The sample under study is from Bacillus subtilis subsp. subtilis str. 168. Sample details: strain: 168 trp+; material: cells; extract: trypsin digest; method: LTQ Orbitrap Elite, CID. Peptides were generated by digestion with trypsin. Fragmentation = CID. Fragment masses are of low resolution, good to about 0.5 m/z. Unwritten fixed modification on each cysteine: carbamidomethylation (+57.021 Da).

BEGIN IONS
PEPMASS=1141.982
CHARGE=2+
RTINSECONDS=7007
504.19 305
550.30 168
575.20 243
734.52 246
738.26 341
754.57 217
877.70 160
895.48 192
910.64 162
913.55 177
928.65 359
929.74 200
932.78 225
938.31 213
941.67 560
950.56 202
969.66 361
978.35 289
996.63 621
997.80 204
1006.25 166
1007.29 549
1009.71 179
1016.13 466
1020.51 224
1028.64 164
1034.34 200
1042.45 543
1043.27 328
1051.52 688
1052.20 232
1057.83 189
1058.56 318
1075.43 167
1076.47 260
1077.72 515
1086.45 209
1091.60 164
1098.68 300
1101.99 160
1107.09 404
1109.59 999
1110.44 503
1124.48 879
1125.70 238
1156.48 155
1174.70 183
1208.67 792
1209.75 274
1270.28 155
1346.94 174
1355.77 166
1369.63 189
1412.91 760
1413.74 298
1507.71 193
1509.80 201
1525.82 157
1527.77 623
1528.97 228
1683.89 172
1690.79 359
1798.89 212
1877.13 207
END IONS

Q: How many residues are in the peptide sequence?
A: The peptide has 20 residues.

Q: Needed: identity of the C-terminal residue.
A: Residue: tyrosine (Y).

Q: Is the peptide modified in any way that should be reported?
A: None.

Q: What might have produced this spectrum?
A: ENYDAYDGFVITHGTDTMAY (99%)

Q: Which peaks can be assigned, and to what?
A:
- y8, 895.48
- y9, 996.63
- y10, 1109.59
- y11, 1208.67
- y12, 1355.77
- y13, 1412.91
- y14, 1527.77
- y15, 1690.79
- y17, 1877.13
- y18(2+), 1020.51
- y19(2+), 1077.72
- b8, 928.65
- b9, 1075.43
- b10, 1174.70
- b13, 1525.82
- b15, 1683.89
- b16, 1798.89
- b17(2+), 950.56
- b18(2+), 1016.13
- b19(2+), 1051.52
- y10-H2O, 1091.60
- y14-H2O, 1509.80
- b4-H2O, 504.19
- b5-H2O, 575.20
- b6-H2O, 738.26
- b9-NH3, 1058.56
- b10-H2O, 1156.48
- b13-H2O, 1507.71
- b8+i, 929.74
- y9+i, 997.80
- y10+i, 1110.44
- y11+i, 1209.75
- y13+i, 1413.74
- y14+i, 1528.97